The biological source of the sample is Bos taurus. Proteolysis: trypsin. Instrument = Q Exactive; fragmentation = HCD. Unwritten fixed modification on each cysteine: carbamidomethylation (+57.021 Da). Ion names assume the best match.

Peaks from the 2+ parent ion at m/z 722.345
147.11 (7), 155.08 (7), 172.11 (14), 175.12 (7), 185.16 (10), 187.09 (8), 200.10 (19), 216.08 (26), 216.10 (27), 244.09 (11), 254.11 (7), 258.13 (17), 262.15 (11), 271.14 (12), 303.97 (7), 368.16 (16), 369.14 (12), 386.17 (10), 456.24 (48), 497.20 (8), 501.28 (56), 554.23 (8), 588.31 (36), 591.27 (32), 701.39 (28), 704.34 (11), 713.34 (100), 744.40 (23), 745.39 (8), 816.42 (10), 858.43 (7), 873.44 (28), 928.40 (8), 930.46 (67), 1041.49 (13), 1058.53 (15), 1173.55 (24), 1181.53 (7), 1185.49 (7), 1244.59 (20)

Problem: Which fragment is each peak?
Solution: 172.11 is a2, 175.12 is y1, 200.10 is b2, 216.10 is int. DQ-CO, 244.09 is int. DQ, 254.11 is b3-NH3, 262.15 is y2, 271.14 is b3, 368.16 is b4-H2O, 369.14 is b4-NH3, 386.17 is b4, 497.20 is b5-NH3, 501.28 is y5, 554.23 is b6-NH3, 588.31 is y6, 701.39 is y7, 713.34 is precursor-H2O^2+, 816.42 is y8, 873.44 is y9, 930.46 is y10, 1041.49 is y11-NH3, 1058.53 is y11, 1173.55 is y12, 1244.59 is y13

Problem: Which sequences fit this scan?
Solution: QAADQGGDLSPAASR, 99%

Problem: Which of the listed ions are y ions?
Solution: y1, y2, y5, y6, y7, y8, y9, y10, y11, y12 and y13.

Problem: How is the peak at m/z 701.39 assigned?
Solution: m/z 701.39 is labelled y7, which refers to the last 7 residues (LSPAASR), charge 1+.

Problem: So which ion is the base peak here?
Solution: Identity of m/z 713.34: precursor-H2O^2+ - the whole peptide after loss of water.